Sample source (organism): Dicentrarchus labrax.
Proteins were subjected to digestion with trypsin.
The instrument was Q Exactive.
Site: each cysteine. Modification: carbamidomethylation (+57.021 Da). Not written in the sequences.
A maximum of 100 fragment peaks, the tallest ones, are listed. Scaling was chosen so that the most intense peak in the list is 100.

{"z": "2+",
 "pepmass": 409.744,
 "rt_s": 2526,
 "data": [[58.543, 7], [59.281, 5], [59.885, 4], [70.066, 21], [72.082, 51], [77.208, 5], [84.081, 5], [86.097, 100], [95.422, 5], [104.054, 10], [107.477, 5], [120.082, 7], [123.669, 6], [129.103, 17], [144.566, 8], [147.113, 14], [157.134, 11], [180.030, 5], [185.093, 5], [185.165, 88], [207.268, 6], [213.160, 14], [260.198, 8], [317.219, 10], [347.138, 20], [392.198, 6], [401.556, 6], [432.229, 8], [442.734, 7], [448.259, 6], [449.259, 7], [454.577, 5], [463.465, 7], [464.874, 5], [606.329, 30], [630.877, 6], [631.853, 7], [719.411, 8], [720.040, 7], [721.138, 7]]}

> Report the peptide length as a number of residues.
Length: 8 residues.

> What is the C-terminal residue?
Lysine (K)

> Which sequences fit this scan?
{"VISAMGIK": 0.99}

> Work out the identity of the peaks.
147.11,y1
260.20,y2
317.22,y3
448.26,y4
606.33,y6
719.41,y7
213.16,b2
129.10,y1-18
185.17,a2
347.14,SAMG internal
72.08,immonium V
84.08,immonium K-17
86.10,immonium L/I
104.05,immonium M

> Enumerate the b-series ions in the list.
b2.